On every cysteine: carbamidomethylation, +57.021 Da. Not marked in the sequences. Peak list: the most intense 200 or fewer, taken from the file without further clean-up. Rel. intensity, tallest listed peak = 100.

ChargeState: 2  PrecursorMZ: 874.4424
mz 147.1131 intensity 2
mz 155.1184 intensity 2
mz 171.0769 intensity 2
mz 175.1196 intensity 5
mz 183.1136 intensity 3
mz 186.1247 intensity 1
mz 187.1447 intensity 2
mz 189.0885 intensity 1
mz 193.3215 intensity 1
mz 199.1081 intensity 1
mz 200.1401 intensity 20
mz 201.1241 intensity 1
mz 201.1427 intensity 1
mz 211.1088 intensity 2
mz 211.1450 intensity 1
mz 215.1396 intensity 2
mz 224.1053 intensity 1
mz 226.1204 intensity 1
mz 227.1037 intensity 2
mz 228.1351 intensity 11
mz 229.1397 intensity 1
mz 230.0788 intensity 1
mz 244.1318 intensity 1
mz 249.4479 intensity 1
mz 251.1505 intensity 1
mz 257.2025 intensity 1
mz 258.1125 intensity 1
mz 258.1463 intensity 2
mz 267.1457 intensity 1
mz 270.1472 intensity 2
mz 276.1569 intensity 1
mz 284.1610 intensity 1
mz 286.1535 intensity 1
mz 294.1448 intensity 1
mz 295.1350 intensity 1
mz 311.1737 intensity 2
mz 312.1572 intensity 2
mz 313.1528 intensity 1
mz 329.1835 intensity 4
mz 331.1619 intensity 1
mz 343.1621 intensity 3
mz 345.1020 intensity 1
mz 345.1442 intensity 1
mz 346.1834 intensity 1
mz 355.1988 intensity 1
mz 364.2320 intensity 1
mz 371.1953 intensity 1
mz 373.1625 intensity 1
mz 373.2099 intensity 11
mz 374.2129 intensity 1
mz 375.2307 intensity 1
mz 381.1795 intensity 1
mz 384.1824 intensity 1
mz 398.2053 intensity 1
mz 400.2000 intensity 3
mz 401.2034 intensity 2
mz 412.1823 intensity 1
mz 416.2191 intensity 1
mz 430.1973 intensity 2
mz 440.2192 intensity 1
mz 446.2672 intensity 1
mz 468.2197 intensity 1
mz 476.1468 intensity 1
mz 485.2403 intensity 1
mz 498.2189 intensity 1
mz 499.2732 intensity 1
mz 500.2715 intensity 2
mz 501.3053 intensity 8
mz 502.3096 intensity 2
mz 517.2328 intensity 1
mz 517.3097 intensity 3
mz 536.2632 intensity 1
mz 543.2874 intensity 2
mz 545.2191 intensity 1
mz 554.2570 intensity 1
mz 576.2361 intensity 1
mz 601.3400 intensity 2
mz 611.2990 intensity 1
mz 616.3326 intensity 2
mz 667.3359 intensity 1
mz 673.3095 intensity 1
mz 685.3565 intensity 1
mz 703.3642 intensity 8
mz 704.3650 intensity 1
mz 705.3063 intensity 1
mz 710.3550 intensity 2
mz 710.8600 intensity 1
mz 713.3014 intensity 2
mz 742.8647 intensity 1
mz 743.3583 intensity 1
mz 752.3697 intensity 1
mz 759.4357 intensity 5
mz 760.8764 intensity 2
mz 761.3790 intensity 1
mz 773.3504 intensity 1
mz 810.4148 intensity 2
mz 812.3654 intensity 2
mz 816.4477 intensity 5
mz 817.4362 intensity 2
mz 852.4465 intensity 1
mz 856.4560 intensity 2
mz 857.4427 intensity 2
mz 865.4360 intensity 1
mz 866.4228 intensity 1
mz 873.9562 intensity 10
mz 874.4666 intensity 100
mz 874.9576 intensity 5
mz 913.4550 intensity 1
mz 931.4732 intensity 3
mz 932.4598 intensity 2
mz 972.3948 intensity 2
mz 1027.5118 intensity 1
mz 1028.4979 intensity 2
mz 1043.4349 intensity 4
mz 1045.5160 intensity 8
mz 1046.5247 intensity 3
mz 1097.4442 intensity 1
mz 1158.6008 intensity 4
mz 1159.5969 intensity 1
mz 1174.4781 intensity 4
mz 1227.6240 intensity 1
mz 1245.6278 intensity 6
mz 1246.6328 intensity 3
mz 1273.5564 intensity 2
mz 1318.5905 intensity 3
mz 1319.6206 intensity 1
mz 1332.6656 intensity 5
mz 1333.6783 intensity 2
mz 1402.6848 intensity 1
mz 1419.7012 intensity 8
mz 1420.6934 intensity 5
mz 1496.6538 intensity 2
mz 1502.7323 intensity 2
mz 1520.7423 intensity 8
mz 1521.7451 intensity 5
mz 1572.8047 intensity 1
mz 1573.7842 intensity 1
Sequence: NLTSSSLNDISDKPEK
Estimated confidence: 0.99
Competing matches: none in contention
Elemental formula: C72H122N20O30
Calculated monoisotopic mass: 1746.8636 Da
Explained intensity: 47%
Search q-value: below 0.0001
From protein: Anion exchange protein (SLC4A4, A0A6J2DCM5)
Residues: 283-298
Fragment matches:
y(1) 147.11
y(2) 276.16
y(3) 373.21
y(4) 501.31
y(5) 616.33
y(7) 816.45
y(8) 931.47
y(10) 1158.60
y(11) 1245.63
y(12) 1332.67
y(13) 1419.70
y(13)(2+) 710.36
y(14) 1520.74
y(14)(2+) 760.88
b(2) 228.14
b(3) 329.18
b(4) 416.22
b(7) 703.36
b(10) 1045.52
y(2)-H2O 258.15
y(3)-H2O 355.20
y(8)-H2O 913.46
y(11)-H2O 1227.62
y(13)-NH3 1402.68
y(14)-H2O 1502.73
y(14)-NH3(2+) 752.37
b(2)-NH3 211.11
b(3)-H2O 311.17
b(3)-NH3 312.16
b(4)-H2O 398.21
b(5)-H2O 485.24
b(7)-H2O 685.36
b(10)-H2O 1027.51
b(10)-NH3 1028.50
a(2) 200.14
parent-H2O(2+) 865.44
int(TS-H2O) 171.08
int(SL-H2O) 183.11
int(LT-CO) 187.14
int(TS) 189.09
int(PE-CO) 199.11
int(SL) 201.12
int(LT) 215.14
int(PE) 227.10
int(ND) 230.08
int(DK) 244.13
int(SDK-H2O) 313.15
int(SDK) 331.16
int(LND) 343.16
int(SLND) 430.20
a(2)+i 201.14
b(2)+i 229.14
y(3)+i 374.21
y(4)+i 502.31
b(7)+i 704.37
y(13)(2+)+i 710.86
y(14)(2+)+i 761.38
b(10)+i 1046.52
y(10)+i 1159.60
y(11)+i 1246.63
y(12)+i 1333.68
y(13)+i 1420.69
y(14)+i 1521.75

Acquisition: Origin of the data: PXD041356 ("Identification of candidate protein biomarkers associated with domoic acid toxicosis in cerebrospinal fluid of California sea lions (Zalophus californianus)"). Organism of origin: Zalophus californianus. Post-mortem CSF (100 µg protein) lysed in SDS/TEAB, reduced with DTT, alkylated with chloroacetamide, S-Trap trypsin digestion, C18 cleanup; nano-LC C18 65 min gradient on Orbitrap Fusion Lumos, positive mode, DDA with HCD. The sample: material: cerebrospinal fluid; setting: stranded animals in rehabilitation, collected post-mortem. Protein digestion was performed with trypsin. The peptides were measured on Orbitrap Fusion Lumos.